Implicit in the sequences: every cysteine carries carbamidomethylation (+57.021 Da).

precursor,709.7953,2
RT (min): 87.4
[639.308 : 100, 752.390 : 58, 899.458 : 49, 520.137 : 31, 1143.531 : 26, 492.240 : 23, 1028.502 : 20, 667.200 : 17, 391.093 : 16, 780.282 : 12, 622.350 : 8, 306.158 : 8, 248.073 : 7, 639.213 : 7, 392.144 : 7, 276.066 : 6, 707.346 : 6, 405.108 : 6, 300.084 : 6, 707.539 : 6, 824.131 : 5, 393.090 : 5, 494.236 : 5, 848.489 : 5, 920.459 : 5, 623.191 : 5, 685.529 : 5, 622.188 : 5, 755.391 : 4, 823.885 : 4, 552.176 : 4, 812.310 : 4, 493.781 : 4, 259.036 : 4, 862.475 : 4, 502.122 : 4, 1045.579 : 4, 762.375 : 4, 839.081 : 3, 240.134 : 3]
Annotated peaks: y(2) +MR at 306.158; y(3) +W at 492.240; y(4) +F at 639.308; y(5) +I at 752.390; y(6) +F at 899.458; y(7) +E at 1028.502; y(8) +D at 1143.531; b(2) +DC at 276.066; b(3) +D at 391.093; b(4) +E at 520.137; b(5) +F at 667.200; b(6) +I at 780.282; b(4)-H2O at 502.122; a(2) at 248.073; a(5) at 639.213; DEF internal at 392.144; CDE internal at 405.108; CDEF internal at 552.176
Likeliest peptide: DCDEFIFWMR
How sure: 0.99
Runners-up: n/a
Modifications: only the fixed ones; Elemental formula: C64H87N15O18S2; Calculated monoisotopic mass: 1417.5795 Da; Precursor mass error: -2.4 ppm; Backbone bonds with an ion: 7 of 9; Precursor neutral mass: 1417.576 Da

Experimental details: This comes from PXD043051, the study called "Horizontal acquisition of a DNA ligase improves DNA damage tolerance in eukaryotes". The sample is from Adineta vaga. Sample conditions: material: whole animal soluble protein extract. Proteins were cut into peptides with trypsin. Which instrument? timsTOF Pro.